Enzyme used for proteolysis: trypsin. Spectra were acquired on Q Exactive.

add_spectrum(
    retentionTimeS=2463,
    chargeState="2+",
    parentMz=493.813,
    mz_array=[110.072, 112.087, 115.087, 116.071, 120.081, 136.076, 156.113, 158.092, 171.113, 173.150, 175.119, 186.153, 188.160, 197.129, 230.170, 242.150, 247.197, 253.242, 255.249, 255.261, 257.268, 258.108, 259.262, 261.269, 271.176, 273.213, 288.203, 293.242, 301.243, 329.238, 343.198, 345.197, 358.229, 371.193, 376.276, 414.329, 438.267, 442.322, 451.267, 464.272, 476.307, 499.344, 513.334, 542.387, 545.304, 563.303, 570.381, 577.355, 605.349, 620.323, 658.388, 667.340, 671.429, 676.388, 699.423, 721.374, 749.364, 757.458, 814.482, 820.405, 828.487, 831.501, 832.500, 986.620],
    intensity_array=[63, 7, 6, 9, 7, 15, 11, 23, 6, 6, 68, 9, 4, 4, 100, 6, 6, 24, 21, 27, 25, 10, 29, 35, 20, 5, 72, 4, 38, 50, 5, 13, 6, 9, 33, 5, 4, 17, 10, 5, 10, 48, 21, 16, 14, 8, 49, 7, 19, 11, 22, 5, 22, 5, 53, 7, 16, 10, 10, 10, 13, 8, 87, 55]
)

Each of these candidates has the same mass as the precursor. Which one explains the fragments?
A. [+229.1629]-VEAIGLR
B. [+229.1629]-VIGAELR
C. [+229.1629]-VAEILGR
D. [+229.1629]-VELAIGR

The answer is B.

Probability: 99%
Peak labels: {"immonium R-17": 112.087, "y1-17": 158.092, "y1": 175.119, "intact tag": 230.170, "int. IGA": 242.150, "int. GAE": 258.108, "y2-17": 271.176, "y2": 288.203, "a1": 301.243, "b1": 329.238, "int. IGAE": 371.193, "a2": 414.329, "b2": 442.322, "b3": 499.344, "a4": 542.387, "y5": 545.304, "b4": 570.381, "y6": 658.388, "a5": 671.429, "b5": 699.423, "parent": 986.620}